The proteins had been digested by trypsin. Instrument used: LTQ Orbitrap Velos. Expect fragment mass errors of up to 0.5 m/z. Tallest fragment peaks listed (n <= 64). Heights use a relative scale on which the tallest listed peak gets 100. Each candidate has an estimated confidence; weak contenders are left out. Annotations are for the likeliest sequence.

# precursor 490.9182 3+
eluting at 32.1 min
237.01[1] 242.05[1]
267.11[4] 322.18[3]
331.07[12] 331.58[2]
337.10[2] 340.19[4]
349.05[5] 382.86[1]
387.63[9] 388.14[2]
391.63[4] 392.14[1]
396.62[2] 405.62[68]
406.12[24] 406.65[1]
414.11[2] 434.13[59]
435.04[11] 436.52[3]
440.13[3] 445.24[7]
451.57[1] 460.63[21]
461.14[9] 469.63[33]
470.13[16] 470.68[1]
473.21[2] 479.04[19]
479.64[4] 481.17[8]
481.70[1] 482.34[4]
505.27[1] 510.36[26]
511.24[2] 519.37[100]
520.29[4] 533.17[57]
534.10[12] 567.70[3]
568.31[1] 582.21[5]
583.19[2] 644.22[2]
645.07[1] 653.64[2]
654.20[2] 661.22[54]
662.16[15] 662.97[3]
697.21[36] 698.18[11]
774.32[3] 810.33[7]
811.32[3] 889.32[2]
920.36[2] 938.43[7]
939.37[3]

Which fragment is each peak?
434.13 [y4]; 533.17 [y5 +V]; 267.11 [y5++]; 661.22 [y6 +Q]; 331.07 [y6++]; 774.32 [y7 +L]; 387.63 [y7++]; 889.32 [y8 +D]; 445.24 [y8++]; 481.17 [b4]; 582.21 [b5 +T]; 697.21 [b6 +D]; 349.05 [b6++]; 810.33 [b7 +L]; 405.62 [b7++]; 938.43 [b8 +Q]; 469.63 [b8++]; 519.37 [b9++ +V]; 567.70 [b10++ +P]; 644.22 [y6-NH3]; 322.18 [y6-H2O++]; 340.19 [b6-H2O++]; 460.63 [b8-H2O++]; 510.36 [b9-H2O++]; 435.04 [y4 M+1]; 534.10 [y5 M+1]; 583.19 [b5 M+1]; 645.07 [y6-NH3 M+1]; 662.16 [y6 M+1]; 698.18 [b6 M+1]; 811.32 [b7 M+1]; 939.37 [b8 M+1]

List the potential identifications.
HVPFTDLQVPSCK
Certainty: very strong

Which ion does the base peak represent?
The signal at m/z 519.37 is annotated b9++: the first 9 residues (HVPFTDLQV), charge 2+.

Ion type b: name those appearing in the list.
b4, b5, b6, b7, b8, b9 and b10.